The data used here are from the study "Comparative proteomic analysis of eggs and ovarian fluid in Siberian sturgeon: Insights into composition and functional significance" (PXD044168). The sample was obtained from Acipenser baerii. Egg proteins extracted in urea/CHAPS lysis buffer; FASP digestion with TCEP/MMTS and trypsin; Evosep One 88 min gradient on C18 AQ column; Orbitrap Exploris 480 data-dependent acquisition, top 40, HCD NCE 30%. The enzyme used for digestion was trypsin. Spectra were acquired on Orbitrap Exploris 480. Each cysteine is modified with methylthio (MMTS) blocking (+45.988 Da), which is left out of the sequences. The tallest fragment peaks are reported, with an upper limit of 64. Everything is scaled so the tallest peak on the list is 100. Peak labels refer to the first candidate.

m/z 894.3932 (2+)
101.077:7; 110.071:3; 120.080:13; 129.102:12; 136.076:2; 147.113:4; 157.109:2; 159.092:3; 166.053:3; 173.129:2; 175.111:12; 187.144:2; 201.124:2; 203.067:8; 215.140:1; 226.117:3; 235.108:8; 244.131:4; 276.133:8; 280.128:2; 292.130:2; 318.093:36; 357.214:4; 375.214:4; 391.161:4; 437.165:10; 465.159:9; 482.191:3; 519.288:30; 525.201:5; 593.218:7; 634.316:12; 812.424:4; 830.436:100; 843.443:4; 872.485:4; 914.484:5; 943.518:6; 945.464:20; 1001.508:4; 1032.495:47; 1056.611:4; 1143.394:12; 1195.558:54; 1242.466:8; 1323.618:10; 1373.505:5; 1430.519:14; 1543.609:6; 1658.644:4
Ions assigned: 519.288 is y5+, 634.316 is y6+, 830.436 is y8+, 945.464 is y9+, 1032.495 is y10+, 1195.558 is y11+, 1323.618 is y12+, 203.067 is b2+, 318.093 is b3+, 465.159 is b4+, 593.218 is b5+, 157.109 is y1-H2O+, 812.424 is y8-H2O+, 437.165 is a4+, 173.129 is internal SI-CO, 201.124 is internal SI, 276.133 is internal FQ, 292.130 is internal QY, 391.161 is internal DFQ, 120.080 is immonium F, 136.076 is immonium Y
Likeliest peptide: SDDFQYSDPVDGSISR
Certainty: 0.99
Modified residues: none; Elemental formula: C75H110N20O31; Calculated monoisotopic mass: 1786.7646 Da; Mass error: +4.1 ppm; Share of listed intensity explained: 71%; Backbone bonds with an ion: 9 of 15; Order not shown by the fragments: S1-D2, P9-V10, G12-R16